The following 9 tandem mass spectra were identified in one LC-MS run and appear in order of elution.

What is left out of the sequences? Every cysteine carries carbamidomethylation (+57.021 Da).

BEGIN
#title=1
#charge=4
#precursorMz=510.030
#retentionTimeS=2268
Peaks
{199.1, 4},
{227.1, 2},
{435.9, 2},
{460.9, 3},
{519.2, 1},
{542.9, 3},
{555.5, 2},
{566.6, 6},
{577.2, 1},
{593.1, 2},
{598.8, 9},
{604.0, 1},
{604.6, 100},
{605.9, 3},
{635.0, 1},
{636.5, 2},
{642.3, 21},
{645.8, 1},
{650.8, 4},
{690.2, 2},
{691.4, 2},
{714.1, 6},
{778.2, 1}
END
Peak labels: y13^2+ at 714.1, y15^3+ +AK at 542.9, y16^3+ +A at 566.6, y17^3+ +N at 604.6, b2 +II at 227.1, a2 at 199.1, y11^2+ or y18^3+ at 642.3
ID: IINAAKGSSNSYAIKKKDE [strong, 90%]
Mods: none
Cleavages seen: 4 of 18
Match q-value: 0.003
Stretches of unproven order: A5-K6, G7-E19

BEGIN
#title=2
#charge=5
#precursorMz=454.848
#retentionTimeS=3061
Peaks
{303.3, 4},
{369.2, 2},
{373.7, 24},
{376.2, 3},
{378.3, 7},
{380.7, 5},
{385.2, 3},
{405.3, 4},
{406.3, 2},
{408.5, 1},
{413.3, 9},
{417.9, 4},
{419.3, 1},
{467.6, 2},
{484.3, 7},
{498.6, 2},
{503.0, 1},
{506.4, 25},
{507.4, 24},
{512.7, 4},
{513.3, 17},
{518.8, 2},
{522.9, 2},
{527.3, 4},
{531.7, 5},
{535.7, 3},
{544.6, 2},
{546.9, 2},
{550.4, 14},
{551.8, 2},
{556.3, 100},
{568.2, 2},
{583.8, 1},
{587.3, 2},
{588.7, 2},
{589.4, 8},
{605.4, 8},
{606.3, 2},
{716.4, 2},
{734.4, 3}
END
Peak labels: y3 +KEE at 405.3, y4 +T at 506.4, y5 +V at 605.4, y6 +E at 734.4, b13^3+ at 513.3, b14^3+ +E at 556.3, b15^3+ +V at 589.4, y5-18 at 587.3, y5 M+1 at 606.3
ID: LNKTKPIWTRNPSEVTKEE [strong, 90%]
Mods: none
Cleavages seen: 4 of 18
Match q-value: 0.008
Taxon: Schizosaccharomyces pombe
Stretches of unproven order: L1-S13, K17-E19

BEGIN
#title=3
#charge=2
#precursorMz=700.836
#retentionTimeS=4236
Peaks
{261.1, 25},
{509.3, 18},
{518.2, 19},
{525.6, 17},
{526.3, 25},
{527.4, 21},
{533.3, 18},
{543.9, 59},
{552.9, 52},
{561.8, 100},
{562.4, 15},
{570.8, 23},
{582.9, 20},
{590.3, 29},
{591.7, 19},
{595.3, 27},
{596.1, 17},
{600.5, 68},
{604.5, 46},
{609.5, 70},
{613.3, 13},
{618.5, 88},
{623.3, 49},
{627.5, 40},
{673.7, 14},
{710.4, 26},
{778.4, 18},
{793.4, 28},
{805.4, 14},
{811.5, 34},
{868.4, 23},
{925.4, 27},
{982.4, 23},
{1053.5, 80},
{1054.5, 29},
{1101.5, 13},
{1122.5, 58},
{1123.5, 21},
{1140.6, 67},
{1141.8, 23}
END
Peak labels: y2 +LE at 261.1, y6 at 533.3, y7 +G at 590.3, y9 +ST at 778.4, y12 +SHV at 1101.5, b6 at 623.3, b7 +S at 710.4, b8 +T at 811.5, b9 +G at 868.4, b10 +G at 925.4, b11 +G at 982.4, b12 +A at 1053.5, b13 +S at 1140.6, b13^2+ at 570.8, b14^2+ +L at 627.5, b8-18 at 793.4, b13-18 at 1122.5, a6 at 595.3, b12 M+1 at 1054.5, b13-18 M+1 at 1123.5
ID: DALSHVSTGGGASLE [very strong, 99%]
Mods: none
Cleavages seen: 10 of 14
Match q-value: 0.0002
Taxon: Schizosaccharomyces pombe
Stretches of unproven order: D1-L3, S4-V6

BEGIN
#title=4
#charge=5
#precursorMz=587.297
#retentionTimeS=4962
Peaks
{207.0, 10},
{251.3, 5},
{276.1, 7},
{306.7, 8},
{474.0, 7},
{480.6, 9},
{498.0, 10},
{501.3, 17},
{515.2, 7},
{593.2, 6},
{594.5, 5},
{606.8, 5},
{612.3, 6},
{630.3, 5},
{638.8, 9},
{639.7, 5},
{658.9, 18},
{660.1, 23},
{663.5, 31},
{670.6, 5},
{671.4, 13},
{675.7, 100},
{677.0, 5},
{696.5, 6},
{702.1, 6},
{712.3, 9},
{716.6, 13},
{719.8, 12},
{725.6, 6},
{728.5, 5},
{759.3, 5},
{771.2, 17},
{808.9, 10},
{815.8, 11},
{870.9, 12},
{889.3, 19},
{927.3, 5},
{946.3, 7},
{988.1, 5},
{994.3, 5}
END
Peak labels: y2 +KE at 276.1, y4 +PK at 501.3, y4^2+ at 251.3, y5 +E at 630.3, y6 +E at 759.3, y10^2+ at 594.5, y11^2+ +M at 660.1, y12^2+ +H at 728.5, y14^2+ +SS at 815.8, y15^2+ +F at 889.3, y17^2+ +PL at 994.3, b8 at 946.3, b17^3+ at 658.9, y5-18 at 612.3, a2 at 207.0
ID: AYFKIHGEPLFSSHMLDLSEEPKKE [very strong, 99%]
Mods: none
Cleavages seen: 11 of 24
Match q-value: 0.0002
Taxon: Schizosaccharomyces pombe
Stretches of unproven order: A1-E8, P9-L10, L16-D17, L18-S19, P22-K23, K24-E25

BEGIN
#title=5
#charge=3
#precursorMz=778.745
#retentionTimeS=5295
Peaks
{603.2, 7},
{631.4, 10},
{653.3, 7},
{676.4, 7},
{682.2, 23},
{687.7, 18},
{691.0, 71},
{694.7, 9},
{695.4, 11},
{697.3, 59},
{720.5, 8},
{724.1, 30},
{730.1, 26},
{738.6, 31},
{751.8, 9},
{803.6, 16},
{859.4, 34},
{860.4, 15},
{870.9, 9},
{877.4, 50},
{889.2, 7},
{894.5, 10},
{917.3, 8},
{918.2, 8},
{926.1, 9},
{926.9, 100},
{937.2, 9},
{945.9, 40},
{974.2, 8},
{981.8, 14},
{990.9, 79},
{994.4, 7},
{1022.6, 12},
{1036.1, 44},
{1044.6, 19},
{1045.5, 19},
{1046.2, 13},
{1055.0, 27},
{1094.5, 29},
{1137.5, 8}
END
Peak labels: y8 at 859.4, y9 +D at 974.2, y10 +Y at 1137.5, y14^2+ at 803.6, y15^2+ +F at 877.4, y16^2+ +V at 926.9, y17^2+ +K at 990.9, y18^2+ +Q at 1055.0, b12^2+ at 738.6, b16^2+ at 945.9, b17^2+ +P at 994.4, b18^2+ +T at 1044.6, b19^2+ +V at 1094.5, y8 M+1 at 860.4
ID: [+42.0106]-AIQKVFARQIYDSRGNPTVE [very strong, 99%]
Mods: acetylation on the N-terminus
Cleavages seen: 12 of 19
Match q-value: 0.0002
Taxon: Schizosaccharomyces pombe
Stretches of unproven order: A1-I2, A7-I10, S13-N16

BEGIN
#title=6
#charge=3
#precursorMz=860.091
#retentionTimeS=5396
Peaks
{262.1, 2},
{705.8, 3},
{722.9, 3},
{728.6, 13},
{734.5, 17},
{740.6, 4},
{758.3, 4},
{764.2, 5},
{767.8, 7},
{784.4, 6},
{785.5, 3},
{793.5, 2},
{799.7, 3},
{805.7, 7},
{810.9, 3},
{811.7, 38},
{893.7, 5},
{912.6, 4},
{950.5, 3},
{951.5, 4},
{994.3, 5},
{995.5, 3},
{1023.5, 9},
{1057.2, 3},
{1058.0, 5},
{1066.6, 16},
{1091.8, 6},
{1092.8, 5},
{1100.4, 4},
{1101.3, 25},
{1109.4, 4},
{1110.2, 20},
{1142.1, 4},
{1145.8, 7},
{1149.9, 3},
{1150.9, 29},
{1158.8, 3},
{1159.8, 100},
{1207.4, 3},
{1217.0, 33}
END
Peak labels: y2 +NE at 262.1, y9 at 793.5, b7 at 784.4, b8 +K at 912.6, b15^2+ at 893.7, b17^2+ +GG at 950.5, b18^2+ +S at 994.3, b21-17^3+ or b21-18^3+ at 734.5
ID: [-17.0265]-QLKTTNDKPVFFVFHGGSGSSVNE [strong, 90%]
Mods: cyclisation to pyroglutamate on the N-terminus
Cleavages seen: 6 of 23
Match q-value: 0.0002
Taxon: Schizosaccharomyces pombe
Stretches of unproven order: Q1-D7, P9-H15, G19-V22, N23-E24

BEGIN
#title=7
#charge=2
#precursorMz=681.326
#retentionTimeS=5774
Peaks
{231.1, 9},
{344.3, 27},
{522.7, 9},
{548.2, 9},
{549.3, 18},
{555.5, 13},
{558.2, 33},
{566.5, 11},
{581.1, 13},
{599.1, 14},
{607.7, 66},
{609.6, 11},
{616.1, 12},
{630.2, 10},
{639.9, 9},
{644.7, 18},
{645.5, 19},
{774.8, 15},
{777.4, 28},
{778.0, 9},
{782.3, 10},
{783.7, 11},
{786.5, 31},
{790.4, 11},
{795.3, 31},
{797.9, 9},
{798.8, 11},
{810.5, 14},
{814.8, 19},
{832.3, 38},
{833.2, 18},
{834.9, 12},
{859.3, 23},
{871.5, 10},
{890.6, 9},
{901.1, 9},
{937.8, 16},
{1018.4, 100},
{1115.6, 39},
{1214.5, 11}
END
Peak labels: y8 at 790.4, y10 +PM at 1018.4, b2 +MV at 231.1, b3 +I at 344.3, b11 at 1115.6, b12 +V at 1214.5
ID: MVIPMNTGAEAVE [strong, 90%]
Mods: none
Cleavages seen: 5 of 12
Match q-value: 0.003
Taxon: Schizosaccharomyces pombe
Stretches of unproven order: M1-V2, P4-M5, N6-A11

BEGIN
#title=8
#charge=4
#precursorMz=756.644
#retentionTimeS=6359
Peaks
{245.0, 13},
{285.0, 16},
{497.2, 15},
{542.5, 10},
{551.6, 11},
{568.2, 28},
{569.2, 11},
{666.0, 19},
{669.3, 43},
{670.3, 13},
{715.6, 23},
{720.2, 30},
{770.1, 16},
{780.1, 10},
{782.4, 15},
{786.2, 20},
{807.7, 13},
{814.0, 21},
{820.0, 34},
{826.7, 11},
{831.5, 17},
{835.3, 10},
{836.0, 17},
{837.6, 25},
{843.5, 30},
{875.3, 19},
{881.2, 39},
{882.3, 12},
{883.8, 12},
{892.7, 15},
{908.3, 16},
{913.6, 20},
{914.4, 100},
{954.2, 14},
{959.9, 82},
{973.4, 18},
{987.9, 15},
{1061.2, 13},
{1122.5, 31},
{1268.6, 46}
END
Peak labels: y2 +HE at 285.0, y4 +LV at 497.2, y5 +A at 568.2, y6 +T at 669.3, y7 +L at 782.4, y17^2+ at 913.6, b9 at 973.4, b15^2+ at 835.3, b24^3+ at 843.5, b25^3+ +L at 881.2, b27^3+ or y27-18^3+ at 959.9, y5 M+1 at 569.2, y6 M+1 at 670.3
ID: QQLKSFPSGKPLNMILDDGGDLTALVHE [strong, 90%]
Mods: none
Cleavages seen: 9 of 27
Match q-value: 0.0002
Taxon: Schizosaccharomyces pombe
Stretches of unproven order: Q1-G9, K10-P11, L12-I15, L16-D21, H27-E28

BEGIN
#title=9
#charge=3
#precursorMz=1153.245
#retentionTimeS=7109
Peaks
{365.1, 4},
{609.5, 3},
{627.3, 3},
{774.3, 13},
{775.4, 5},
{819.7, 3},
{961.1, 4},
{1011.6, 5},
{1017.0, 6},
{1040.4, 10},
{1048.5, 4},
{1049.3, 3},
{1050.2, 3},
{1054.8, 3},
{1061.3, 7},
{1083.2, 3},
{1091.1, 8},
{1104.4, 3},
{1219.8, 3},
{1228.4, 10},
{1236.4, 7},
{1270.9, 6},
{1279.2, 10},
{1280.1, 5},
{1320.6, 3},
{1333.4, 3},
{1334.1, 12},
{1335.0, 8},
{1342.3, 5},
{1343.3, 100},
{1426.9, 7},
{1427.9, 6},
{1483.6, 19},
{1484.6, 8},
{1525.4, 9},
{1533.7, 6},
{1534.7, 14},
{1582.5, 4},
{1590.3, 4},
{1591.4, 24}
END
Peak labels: y7 at 774.3, y29^3+ at 1048.5, b15^2+ at 819.7, b18^2+ +GLL at 961.1, b20^2+ +SA at 1040.4, b23^2+ +TQF at 1228.4, b27^2+ at 1426.9, b28^2+ +L at 1483.6, b30^2+ +TL at 1590.3, b25-18^2+ or b25-17^2+ at 1334.1, y7 M+1 at 775.4
ID: TITKDSTSFSFTHPSGLLSATQFTQPALTLME [strong, 90%]
Mods: none
Cleavages seen: 9 of 31
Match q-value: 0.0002
Taxon: Schizosaccharomyces pombe
Stretches of unproven order: T1-T3, K4-S15, G16-L18, S19-A20, T21-F23, T24-Q25, P26-A27, T29-L30, M31-E32

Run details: Sample origin: Schizosaccharomyces pombe OY26. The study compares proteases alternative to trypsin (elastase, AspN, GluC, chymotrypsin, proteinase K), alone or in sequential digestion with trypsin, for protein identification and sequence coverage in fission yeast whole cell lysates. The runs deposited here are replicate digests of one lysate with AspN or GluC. The peptides come from proteins digested with Glu-C. Mass spectrometer: LTQ Orbitrap Elite. Fragmentation method: CID. Fragment masses are of low resolution, good to about 0.5 m/z.